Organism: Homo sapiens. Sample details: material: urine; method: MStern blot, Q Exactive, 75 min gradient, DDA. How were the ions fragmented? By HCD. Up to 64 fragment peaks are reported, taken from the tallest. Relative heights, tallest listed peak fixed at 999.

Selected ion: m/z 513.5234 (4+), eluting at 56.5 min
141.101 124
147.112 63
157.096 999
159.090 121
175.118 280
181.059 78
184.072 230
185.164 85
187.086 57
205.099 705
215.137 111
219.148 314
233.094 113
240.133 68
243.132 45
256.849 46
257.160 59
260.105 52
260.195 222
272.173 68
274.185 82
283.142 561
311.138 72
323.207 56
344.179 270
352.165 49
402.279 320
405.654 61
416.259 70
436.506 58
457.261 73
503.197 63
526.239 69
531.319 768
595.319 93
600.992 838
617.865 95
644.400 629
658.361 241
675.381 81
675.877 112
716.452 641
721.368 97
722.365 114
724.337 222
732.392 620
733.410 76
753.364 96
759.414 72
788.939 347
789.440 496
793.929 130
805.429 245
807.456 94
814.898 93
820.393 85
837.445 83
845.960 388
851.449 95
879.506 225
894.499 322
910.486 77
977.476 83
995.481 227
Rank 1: TMQNLNDRLASYLEKVR - confident, 99%
Modifications: none
Molecular formula: C87H147N27O28S
Calculated monoisotopic mass: 2050.0630 Da
Error: +0.7 ppm
Explained intensity: 41%
Order not fixed by the main ion series: T1-M2, R8-A10, S11-Y12
Annotated peaks:
141.101 124 unassigned
147.112 63 unassigned
157.096 999 unassigned
159.090 121 unassigned
175.118 280 y1
181.059 78 unassigned
184.072 230 unassigned
185.164 85 unassigned
187.086 57 unassigned
205.099 705 a2
215.137 111 unassigned
219.148 314 unassigned
233.094 113 b2
240.133 68 unassigned
243.132 45 unassigned
256.849 46 unassigned
257.160 59 y2-NH3
260.105 52 unassigned
260.195 222 unassigned
272.173 68 unassigned
274.185 82 y2
283.142 561 unassigned
311.138 72 unassigned
323.207 56 unassigned
344.179 270 unassigned
352.165 49 unassigned
402.279 320 y3
405.654 61 unassigned
416.259 70 unassigned
436.506 58 unassigned
457.261 73 unassigned
503.197 63 unassigned
526.239 69 unassigned
531.319 768 y4
595.319 93 unassigned
600.992 838 unassigned
617.865 95 y10^2
644.400 629 y5
658.361 241 unassigned
675.381 81 y11^2
675.877 112 y11^2 iso1
716.452 641 unassigned
721.368 97 unassigned
722.365 114 unassigned
724.337 222 unassigned
732.392 620 y12^2
733.410 76 unassigned
753.364 96 unassigned
759.414 72 unassigned
788.939 347 y13^2
789.440 496 y13^2 iso1
793.929 130 unassigned
805.429 245 unassigned
807.456 94 unassigned
814.898 93 unassigned
820.393 85 unassigned
837.445 83 y14-NH3^2
845.960 388 y14^2
851.449 95 unassigned
879.506 225 unassigned
894.499 322 y7
910.486 77 unassigned
977.476 83 unassigned
995.481 227 unassigned